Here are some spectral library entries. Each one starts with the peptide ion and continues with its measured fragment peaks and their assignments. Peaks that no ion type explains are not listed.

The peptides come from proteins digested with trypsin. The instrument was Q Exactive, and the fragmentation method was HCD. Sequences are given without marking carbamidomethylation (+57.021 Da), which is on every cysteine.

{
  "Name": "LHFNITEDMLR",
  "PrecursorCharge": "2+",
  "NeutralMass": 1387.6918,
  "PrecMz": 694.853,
  "productMz": [110.07, 120.08, 175.12, 223.16, 251.15, 285.13, 398.22, 419.25, 638.31, 764.36, 991.49, 1138.56],
  "y": [44, 38, 24, 19, 82, 11, 25, 16, 32, 24, 45, 100],
  "label": ["imm H", "imm F", "y(1)", "a(2)", "b(2)", "internal HF", "b(3)", "y(3)", "y(10)++", "y(6)", "y(8)", "y(9)"]
}
Estimated probability: 99%

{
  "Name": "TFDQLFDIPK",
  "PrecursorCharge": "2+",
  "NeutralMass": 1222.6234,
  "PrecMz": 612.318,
  "productMz": [101.07, 120.08, 129.10, 147.11, 221.13, 226.15, 244.17, 249.12, 357.18, 357.25, 376.19, 732.44, 860.49, 975.52],
  "y": [14, 53, 13, 13, 100, 8, 48, 17, 9, 9, 10, 11, 9, 29],
  "label": ["imm Q", "imm F", "y(1)-H2O", "y(1)", "a(2)", "y(2)-H2O", "y(2)", "b(2)", "internal DQL", "y(3)", "internal LFD", "y(6)", "y(7)", "y(8)"]
}
Estimated probability: 99%

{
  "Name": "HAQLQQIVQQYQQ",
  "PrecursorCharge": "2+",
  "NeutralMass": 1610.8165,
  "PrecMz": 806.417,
  "productMz": [101.07, 110.07, 130.05, 136.08, 147.08, 228.13, 257.12, 258.11, 275.13, 292.13, 353.69, 356.19, 410.23, 420.19, 421.17, 438.20, 450.24, 459.76, 548.25, 578.31, 587.82, 706.37, 791.45, 797.41, 819.45, 918.52, 1046.57, 1174.64, 1337.68],
  "y": [33, 24, 19, 64, 48, 15, 87, 74, 31, 56, 15, 12, 17, 26, 13, 24, 16, 17, 19, 28, 15, 60, 15, 22, 87, 100, 40, 47, 22],
  "label": ["imm Q", "imm H", "y(1)-NH3", "imm Y", "y(1)", "internal VQ", "y(2)-H2O", "y(2)-NH3", "y(2)", "internal QY", "b(6)++", "internal VQQ", "b(7)++", "y(3)-H2O", "y(3)-NH3", "y(3)", "b(4)", "b(8)++", "y(4)-H2O", "b(5)", "b(10)++", "b(6)", "a(7)", "parent-H2O++", "b(7)", "b(8)", "b(9)", "b(10)", "b(11)"]
}
Estimated probability: 99%